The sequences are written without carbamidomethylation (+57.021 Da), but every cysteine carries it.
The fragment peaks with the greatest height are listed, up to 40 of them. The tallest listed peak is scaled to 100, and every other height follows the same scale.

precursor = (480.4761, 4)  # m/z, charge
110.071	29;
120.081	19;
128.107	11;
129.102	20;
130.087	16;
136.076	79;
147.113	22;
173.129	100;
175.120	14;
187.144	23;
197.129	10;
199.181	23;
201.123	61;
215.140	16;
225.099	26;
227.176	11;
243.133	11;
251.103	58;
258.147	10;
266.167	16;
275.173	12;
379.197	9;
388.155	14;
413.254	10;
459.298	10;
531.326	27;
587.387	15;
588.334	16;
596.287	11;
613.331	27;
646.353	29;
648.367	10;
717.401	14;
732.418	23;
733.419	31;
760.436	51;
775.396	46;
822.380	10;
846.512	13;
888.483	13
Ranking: {"DYSHYYTTIQ[Deamidated]DLRDK": 0.90}
PTMs: deamidation on Q10 | Elemental formula: C85H123N21O30 | Theoretical neutral mass: 1917.8745 Da | Error: +0.4 ppm | Explained intensity: 38% | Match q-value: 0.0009 | From protein: Keratin, type I cytoskeletal 19 (KRT19, P08727) | Residues: 126-140 | Precursor neutral mass: 1917.875 Da
Matched peaks: immonium H at 110.071, y1-18 at 129.102, y1-17 at 130.087, immonium Y at 136.076, y1 at 147.113, a2 at 251.103, y4^2+ at 266.167, y6-18^2+ at 379.197, y4 at 531.326, y5 at 646.353, y6 at 775.396, y7 at 888.483

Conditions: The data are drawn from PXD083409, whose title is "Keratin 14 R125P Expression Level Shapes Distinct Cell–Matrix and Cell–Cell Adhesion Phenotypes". Source species: Homo sapiens. Recorded for this sample: material: integrin adhesion complexes from keratinocytes; time: 72 h culture; extract: DTBP-crosslinked integrin adhesion complex isolation, in-gel trypsin digestion. Proteolysis was carried out with trypsin. Spectrometer: Q Exactive HF.